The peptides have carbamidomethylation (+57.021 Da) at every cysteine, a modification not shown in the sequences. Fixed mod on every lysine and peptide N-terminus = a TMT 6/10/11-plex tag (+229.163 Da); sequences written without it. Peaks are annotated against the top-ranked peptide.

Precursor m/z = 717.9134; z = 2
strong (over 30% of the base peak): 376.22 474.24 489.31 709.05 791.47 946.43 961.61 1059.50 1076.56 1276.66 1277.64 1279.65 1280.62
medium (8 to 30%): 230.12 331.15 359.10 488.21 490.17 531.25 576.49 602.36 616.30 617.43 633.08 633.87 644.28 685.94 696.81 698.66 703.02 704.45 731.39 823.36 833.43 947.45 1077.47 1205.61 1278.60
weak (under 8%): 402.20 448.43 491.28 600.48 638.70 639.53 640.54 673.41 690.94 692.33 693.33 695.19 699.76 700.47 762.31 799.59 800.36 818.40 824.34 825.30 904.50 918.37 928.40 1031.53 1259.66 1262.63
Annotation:
376.22,y1
489.31,y2
704.45,y4
791.47,y5
904.50,y6
961.61,y7
1076.56,y8
359.10,b1
474.24,b2
531.25,b3
644.28,b4
731.39,b5
818.40,b6
946.43,b7
1059.50,b8
600.48,y3-NH3
800.36,b6-H2O
928.40,b7-H2O
331.15,a1
616.30,a4
918.37,a7
1031.53,a8
709.05,precursor-H2O++
490.17,y2 iso1
947.45,b7 iso1
1077.47,y8 iso1
Proposed peptides:
#1 EDGLSSQLK	99%
PTMs: only the fixed ones | Molecular formula: C56[13C]8H109N13[15N]2O21 | Calculated mass: 1433.8132 Da | Backbone bonds with an ion: 8 of 8 | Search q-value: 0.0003 | Source protein: Msx2-interacting protein (SPEN, Q96T58) | Position in protein: 2130-2138 | Residues the ladder does not order: none

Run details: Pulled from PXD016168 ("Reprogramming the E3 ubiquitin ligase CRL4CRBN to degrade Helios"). Biological source: Homo sapiens. Recorded for this sample: run type: fraction series; strain: Jurkat; material: cells; health: T-cell acute lymphoblastic leukemia cell line; time: 4 hours; tmt channels: vehicle (DMSO) x3, ALV1 1 µM, ALV2 1 µM; fraction: 5. The proteins were cleaved with trypsin. Spectra from Orbitrap Fusion Lumos, fragmentation method CID. Fragment m/z values are accurate only to about 0.5.